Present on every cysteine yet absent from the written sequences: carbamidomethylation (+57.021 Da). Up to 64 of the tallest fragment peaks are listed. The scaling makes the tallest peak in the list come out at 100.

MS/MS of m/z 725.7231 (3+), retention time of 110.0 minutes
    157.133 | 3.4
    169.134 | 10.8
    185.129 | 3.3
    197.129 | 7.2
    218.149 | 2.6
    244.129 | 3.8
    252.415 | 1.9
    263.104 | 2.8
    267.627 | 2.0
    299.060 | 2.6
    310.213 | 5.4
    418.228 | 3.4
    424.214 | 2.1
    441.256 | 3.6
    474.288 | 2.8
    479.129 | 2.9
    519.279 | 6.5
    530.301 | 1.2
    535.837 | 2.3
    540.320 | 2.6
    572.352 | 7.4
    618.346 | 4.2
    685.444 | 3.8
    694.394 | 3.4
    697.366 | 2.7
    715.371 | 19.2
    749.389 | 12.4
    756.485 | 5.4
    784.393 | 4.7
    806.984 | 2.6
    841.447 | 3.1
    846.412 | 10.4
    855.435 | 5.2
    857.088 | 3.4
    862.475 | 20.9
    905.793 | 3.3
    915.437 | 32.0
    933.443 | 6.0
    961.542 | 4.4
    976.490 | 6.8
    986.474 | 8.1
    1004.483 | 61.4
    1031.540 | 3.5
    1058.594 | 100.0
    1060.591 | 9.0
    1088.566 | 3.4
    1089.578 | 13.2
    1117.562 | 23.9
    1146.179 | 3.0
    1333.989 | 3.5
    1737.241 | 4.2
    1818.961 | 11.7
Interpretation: TIRADSAMSALPVLMVTAEAK (0.99)
Modified residues: none
Elemental formula: C93H163N25O30S2
Monoisotopic mass: 2174.1439 Da
Error: +1.6 ppm
Observed mass: 2174.147 Da
Order not fixed by the main ion series: T1-A7, A18-E19, A20-K21
Assignments: 157.13: int(AL-CO); 185.13: int(AL); 197.13: b2-H2O; 218.15: y2; 310.21: int(LPV); 418.23: y4; 441.26: int(PVLM); 519.28: y5; 540.32: int(PVLMV); 618.35: y6; 697.37: b7-H2O; 715.37: b7; 749.39: y7; 846.41: b8; 862.48: y8; 915.44: b9-H2O; 933.44: b9; 961.54: y9; 976.49: a10; 986.47: b10-H2O; 1004.48: b10; 1058.59: y10; 1089.58: a11; 1117.56: b11

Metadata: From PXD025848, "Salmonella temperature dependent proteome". The sample is from Salmonella enterica subsp. enterica serovar Typhimurium str. 14028S. Conditions of this sample: strain: 14028s (NCTC 12023); genotype: wild type; material: whole cell lysate; treatment: growth temperature 20 °C; medium: LB medium. The protease here was trypsin. Acquisition was done on Q Exactive.